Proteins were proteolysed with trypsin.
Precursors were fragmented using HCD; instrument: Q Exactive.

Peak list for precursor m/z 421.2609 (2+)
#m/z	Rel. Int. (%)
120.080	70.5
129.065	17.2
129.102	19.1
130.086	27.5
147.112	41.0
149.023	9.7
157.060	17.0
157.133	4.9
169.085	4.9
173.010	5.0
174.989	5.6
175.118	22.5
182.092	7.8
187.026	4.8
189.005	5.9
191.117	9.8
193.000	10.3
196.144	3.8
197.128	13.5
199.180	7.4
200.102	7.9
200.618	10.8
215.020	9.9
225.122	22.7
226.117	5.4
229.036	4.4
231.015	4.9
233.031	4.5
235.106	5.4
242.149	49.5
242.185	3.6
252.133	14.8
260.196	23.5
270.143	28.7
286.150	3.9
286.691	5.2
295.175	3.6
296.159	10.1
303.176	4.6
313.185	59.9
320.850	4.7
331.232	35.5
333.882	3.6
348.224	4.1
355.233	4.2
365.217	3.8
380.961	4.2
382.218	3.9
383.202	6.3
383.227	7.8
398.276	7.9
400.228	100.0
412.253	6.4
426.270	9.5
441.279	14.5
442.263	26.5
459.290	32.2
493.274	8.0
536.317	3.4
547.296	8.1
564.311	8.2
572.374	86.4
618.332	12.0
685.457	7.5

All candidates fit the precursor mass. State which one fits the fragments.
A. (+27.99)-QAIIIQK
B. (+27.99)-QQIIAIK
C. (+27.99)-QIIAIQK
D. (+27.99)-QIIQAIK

Answer: D
Matches (b and y ions) = 3 for A, 5 for B, 8 for C and 10 for D.

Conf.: probable
Matched peaks: {"y5": 572.374, "int. IQA": 313.185, "a2": 242.149, "y1": 147.112, "y3": 331.232, "y4": 459.290, "b2": 270.143, "y1-NH3": 130.086, "y4-NH3": 442.263, "y2": 260.196, "y1-H2O": 129.102, "a1": 129.065, "b1": 157.060, "b2-H2O": 252.133, "y4-H2O": 441.279, "int. IIQA": 426.270, "b5-H2O": 564.311, "b4-H2O": 493.274, "int. QA": 200.102, "b3": 383.227, "y6": 685.457, "precursor-H2O^2": 412.253, "y5^2": 286.691, "a3": 355.233, "b3-H2O": 365.217, "y2-H2O": 242.185}